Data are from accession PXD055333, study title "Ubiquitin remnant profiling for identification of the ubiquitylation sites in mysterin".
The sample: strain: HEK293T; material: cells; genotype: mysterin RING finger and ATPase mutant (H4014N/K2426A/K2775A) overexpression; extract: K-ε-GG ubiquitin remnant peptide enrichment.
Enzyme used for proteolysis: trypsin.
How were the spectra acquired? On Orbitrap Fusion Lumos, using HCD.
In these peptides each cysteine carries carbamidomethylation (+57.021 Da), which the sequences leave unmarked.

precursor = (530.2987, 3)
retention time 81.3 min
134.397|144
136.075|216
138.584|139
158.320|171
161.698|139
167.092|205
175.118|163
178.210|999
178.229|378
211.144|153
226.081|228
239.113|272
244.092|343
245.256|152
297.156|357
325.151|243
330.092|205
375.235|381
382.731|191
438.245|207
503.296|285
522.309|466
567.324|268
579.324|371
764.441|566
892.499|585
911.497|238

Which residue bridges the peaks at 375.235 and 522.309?
Observed 147.074, residue mass 147.068, matched to phenylalanine (F).

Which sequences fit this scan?
ENVLGALQK(+114.04)FSLR
Match probability: 99%
Also possible: n/a

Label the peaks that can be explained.
y1 at 175.118; b2-H2O at 226.081; b2 at 244.092; b3-H2O at 325.151; y3 at 375.235; y6-NH3^2 at 438.245; y7^2 at 503.296; y4 at 522.309; y9^2 at 567.324; y5 at 764.441; y6 at 892.499

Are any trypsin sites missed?
There are none.